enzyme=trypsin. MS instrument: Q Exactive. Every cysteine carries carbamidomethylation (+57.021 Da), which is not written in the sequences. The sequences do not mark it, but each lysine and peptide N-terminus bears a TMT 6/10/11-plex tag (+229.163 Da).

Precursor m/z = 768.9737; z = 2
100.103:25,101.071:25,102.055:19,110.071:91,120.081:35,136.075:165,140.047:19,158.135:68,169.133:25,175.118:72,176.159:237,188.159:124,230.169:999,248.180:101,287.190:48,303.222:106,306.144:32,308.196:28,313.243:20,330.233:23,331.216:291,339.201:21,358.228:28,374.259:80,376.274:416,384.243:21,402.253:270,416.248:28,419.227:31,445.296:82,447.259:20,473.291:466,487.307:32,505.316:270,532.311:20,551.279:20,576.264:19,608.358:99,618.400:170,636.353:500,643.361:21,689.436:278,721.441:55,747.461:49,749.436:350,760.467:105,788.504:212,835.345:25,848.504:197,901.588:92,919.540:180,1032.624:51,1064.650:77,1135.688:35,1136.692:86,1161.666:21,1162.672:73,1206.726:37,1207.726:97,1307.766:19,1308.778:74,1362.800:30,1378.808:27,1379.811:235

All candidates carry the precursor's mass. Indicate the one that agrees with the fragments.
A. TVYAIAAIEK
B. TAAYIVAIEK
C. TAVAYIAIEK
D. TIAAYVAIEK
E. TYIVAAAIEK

Result: B, TAAYIVAIEK.

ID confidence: 0.99
Ions assigned: 102.055 [immonium E]; 136.075 [immonium Y]; 230.169 [intact tag]; 303.222 [a1]; 306.144 [int(AAY)]; 331.216 [b1]; 374.259 [a2]; 376.274 [y1]; 384.243 [b2-H2O]; 402.253 [b2]; 419.227 [int(AAYI)]; 445.296 [a3]; 447.259 [int(AYIV)]; 473.291 [b3]; 487.307 [y2-H2O]; 505.316 [y2]; 608.358 [a4]; 618.400 [y3]; 636.353 [b4]; 689.436 [y4]; 721.441 [a5]; 749.436 [b5]; 788.504 [y5]; 848.504 [b6]; 901.588 [y6]; 919.540 [b7]; 1032.624 [b8]; 1064.650 [y7]; 1135.688 [y8]; 1161.666 [b9]; 1206.726 [y9]